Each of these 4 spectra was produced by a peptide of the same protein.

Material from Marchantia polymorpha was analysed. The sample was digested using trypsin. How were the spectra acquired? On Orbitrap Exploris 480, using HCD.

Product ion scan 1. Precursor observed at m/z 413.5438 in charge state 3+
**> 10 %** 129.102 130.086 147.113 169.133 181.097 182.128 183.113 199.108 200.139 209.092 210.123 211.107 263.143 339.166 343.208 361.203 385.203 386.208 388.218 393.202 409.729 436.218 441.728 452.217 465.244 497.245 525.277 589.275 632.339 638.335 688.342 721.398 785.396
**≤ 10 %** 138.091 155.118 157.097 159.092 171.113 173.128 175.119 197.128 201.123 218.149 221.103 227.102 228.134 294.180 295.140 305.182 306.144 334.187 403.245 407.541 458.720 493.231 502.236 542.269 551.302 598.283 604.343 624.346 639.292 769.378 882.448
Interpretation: QVEPPVHM(ox)SAK
Match probability: 0.99
Assignments:
129.102 y1-18
130.086 y1-17
147.113 y1
169.133 int(PV-28)
197.128 int(PV)
199.108 int(EP-28)
200.139 a2
201.123 y2-17
209.092 int(EP-18)
210.123 b2-18
211.107 b2-17
218.149 y2
227.102 int(EP)
228.134 b2
263.143 y5-64^2
294.180 int(PPV)
295.140 y5^2
305.182 y3
334.187 int(PVH)
339.166 b3-18
361.203 y7-64^2
385.203 b7-18^2
388.218 y4-64
393.202 y7^2
407.541 prec-18^3
409.729 y8-64^2
436.218 b4-18
441.728 y8^2
452.217 y4
458.720 b8-18^2
497.245 y9-18^2
502.236 b9-18^2
525.277 y5-64
589.275 y5
624.346 y6-64
632.339 b6-18
639.292 int(PVHM(ox)SA)
688.342 y6
721.398 y7-64
785.396 y7
882.448 y8

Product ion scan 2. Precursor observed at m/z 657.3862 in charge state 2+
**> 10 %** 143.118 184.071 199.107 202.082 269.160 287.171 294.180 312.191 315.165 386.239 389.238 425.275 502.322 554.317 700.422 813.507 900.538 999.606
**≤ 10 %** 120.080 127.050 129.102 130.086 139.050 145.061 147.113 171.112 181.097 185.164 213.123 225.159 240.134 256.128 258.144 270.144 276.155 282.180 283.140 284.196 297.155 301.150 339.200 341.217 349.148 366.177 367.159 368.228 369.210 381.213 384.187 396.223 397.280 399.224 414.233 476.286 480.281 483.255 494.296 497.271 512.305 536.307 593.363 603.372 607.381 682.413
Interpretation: GSGLVSIPTILEK
Match probability: 0.99
Assignments:
127.050 b2-18
129.102 y1-18
130.086 y1-17
143.118 int(GL-28)
145.061 b2
147.113 y1
171.112 int(GL)
181.097 int(PT-18)
184.071 b3-18
199.107 int(PT)
202.082 b3
258.144 y2-18
276.155 y2
287.171 a4
294.180 int(IPT-18)
297.155 b4-18
312.191 int(IPT)
315.165 b4
386.239 a5
389.238 y3
396.223 b5-18
399.224 int(SIPT)
414.233 b5
425.275 int(IPTI)
483.255 b6-18
502.322 y4
554.317 int(PTILE)
603.372 y5
682.413 y6-18
700.422 y6
813.507 y7
900.538 y8
999.606 y9

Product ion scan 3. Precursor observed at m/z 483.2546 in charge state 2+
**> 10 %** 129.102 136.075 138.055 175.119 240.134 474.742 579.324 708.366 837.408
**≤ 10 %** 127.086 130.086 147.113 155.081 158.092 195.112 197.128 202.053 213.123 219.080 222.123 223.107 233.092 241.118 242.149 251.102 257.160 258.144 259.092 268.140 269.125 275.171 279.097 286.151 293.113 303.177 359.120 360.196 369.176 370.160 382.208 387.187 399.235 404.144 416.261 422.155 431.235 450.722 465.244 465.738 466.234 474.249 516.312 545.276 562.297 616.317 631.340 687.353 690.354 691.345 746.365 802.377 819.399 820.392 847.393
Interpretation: KEEYLQR
Match probability: 0.99
Assignments:
136.075 Imm-Y
158.092 y1-17
175.119 y1
240.134 b2-18
241.118 b2-17
242.149 int(LQ)
258.144 b2
259.092 int(EE)
286.151 y2-17
293.113 int(EY)
303.177 y2
369.176 b3-18
370.160 b3-17
387.187 b3
399.235 y3-17
404.144 int(EEY-18)
416.261 y3
422.155 int(EEY)
474.249 prec-18^2
474.742 prec-17^2
562.297 y4-17
579.324 y4
690.354 y5-18
691.345 y5-17
708.366 y5
819.399 y6-18
837.408 y6

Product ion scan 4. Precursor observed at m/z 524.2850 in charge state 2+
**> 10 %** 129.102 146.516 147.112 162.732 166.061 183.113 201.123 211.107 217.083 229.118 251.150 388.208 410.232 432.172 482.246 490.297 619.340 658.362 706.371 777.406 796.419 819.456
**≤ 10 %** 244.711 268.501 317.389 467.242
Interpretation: EVISEQSKK
Match probability: 0.99
Assignments:
129.102 y1-18
147.112 y1
201.123 a2
211.107 b2-18
217.083 int(SE)
229.118 b2
410.232 y7^2
432.172 int(SEQS)
490.297 y4
619.340 y5
706.371 y6
819.456 y7

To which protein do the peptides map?
Uncharacterized protein (AXG93_773s1860, A0A176WCI0).

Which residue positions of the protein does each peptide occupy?
GSGLVSIPTILEK (67-79), KEEYLQR (261-267), QVEPPVHMSAK (321-331), EVISEQSKK (364-372).

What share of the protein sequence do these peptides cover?
They cover 40 of 400 residues (10%).